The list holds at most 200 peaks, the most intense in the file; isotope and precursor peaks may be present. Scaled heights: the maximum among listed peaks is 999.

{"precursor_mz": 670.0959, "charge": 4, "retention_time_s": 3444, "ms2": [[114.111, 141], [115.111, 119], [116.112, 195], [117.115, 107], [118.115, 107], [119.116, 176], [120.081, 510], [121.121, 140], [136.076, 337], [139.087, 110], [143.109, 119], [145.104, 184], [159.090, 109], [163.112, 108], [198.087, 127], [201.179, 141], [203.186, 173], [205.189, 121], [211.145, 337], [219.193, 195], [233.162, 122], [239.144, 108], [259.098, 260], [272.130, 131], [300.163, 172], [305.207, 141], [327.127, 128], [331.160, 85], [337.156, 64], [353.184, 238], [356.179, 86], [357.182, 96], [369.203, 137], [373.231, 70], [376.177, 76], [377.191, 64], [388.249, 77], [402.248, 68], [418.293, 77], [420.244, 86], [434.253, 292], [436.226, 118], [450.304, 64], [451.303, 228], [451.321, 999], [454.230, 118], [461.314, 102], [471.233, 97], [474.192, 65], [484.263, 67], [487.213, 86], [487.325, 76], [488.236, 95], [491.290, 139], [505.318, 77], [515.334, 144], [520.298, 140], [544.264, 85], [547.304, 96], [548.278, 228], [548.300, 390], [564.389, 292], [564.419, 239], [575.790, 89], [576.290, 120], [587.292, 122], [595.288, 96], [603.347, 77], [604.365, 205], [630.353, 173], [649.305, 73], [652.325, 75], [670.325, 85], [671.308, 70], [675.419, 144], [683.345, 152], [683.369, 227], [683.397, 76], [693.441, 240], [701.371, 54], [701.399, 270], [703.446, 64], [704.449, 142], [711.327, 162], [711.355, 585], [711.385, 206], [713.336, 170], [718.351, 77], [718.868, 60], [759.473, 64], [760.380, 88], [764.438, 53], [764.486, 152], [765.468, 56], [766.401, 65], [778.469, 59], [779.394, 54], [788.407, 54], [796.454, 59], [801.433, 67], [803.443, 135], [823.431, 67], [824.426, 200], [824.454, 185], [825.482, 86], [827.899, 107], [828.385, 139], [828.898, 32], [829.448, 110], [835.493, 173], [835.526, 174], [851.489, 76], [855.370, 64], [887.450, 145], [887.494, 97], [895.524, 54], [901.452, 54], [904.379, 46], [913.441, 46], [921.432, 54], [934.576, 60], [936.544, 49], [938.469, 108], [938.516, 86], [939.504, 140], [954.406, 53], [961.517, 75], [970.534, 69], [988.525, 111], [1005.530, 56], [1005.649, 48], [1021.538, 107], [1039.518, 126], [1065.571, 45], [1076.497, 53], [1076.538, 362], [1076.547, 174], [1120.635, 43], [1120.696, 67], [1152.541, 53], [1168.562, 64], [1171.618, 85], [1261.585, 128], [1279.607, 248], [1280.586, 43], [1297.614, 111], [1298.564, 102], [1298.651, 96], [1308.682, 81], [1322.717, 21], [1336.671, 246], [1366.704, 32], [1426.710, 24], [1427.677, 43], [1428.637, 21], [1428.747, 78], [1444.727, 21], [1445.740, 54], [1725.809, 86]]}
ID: [+304.2054]-ENYLNTEEFIDAVAAELK[+304.2054] (confidence 0.99)
Molecular formula: C106[13C]14H189N27[15N]2O39
Theoretical neutral mass: 2676.4108 Da
Intensity explained: 28%
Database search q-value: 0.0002
Protein: Isocitrate dehydrogenase [NADP] (Ahy_A07g032256, A0A444YCA5)
Residues: 389-406
Taxon: Arachis hypogaea
Precursor neutral mass: 2676.354 Da
Marked peaks: 451.32 = y1, 693.44 = y3, 764.49 = y4, 835.53 = y5, 934.58 = y6, 1120.64 = y8, 1065.57 = y16^2, 434.25 = b1, 548.30 = b2, 711.36 = b3, 824.45 = b4, 1039.52 = b6, 1168.56 = b7, 1297.61 = b8, 1021.54 = b6-H2O, 1279.61 = b8-H2O, 1280.59 = b8-NH3, 1427.68 = b9-NH3, 1725.81 = b12-H2O, 520.30 = a2, 683.37 = a3, 796.45 = a4, 136.08 = Y immonium, 114.11 = reporter, 115.11 = reporter, 116.11 = reporter, 117.12 = reporter, 118.12 = reporter, 119.12 = reporter, 121.12 = reporter

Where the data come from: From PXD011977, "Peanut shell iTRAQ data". Sample from Arachis hypogaea. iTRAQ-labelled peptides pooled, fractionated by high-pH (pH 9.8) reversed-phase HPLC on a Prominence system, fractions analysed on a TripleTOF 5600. Sample conditions: run type: fraction series; material: shell; extract: high-pH reversed-phase peptide fraction; itraq channels: mixed treatment conditions. Enzyme used for proteolysis: trypsin. MS used: TripleTOF 5600.